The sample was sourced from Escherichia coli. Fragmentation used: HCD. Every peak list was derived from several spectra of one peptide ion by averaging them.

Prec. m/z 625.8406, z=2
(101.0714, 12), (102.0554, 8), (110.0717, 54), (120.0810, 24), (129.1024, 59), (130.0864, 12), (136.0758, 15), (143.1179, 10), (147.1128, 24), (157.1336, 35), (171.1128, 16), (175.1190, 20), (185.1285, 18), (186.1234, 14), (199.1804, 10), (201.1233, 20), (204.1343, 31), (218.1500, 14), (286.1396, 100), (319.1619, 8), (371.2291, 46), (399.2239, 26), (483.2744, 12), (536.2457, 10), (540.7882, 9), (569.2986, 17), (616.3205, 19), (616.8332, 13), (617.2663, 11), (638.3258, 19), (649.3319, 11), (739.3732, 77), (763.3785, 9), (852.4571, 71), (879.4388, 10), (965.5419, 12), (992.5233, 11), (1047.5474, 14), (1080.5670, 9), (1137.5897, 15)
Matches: {"LGDIITYRN[Deamidated]GK": "high, 99%"}
Chemical formula: C55H91N15O18 | Calculated monoisotopic mass: 1249.6667 Da | Intensity explained: 69% | Backbone bonds with an ion: 9 of 10 | Protein: Peptidase B (pepB, P37095) | Residues: 259-269
Peak annotations: 147.1128 y1+, 204.1343 y2+, 319.1619 y3+, 638.3258 y5+, 739.3732 y6+, 852.4571 y7+, 965.5419 y8+, 483.2744 y8++, 1080.5670 y9+, 540.7882 y9++, 1137.5897 y10+, 569.2986 y10++, 171.1128 b2+, 286.1396 b3+, 399.2239 b4+, 1047.5474 b9+, 129.1024 y1-H2O+, 130.0864 y1-NH3+, 186.1234 y2-H2O+, 143.1179 a2+, 371.2291 a4+, 616.8332 precursor-H2O++, 536.2457 int(TYRN[Deamidated]), 136.0758 imm(Y)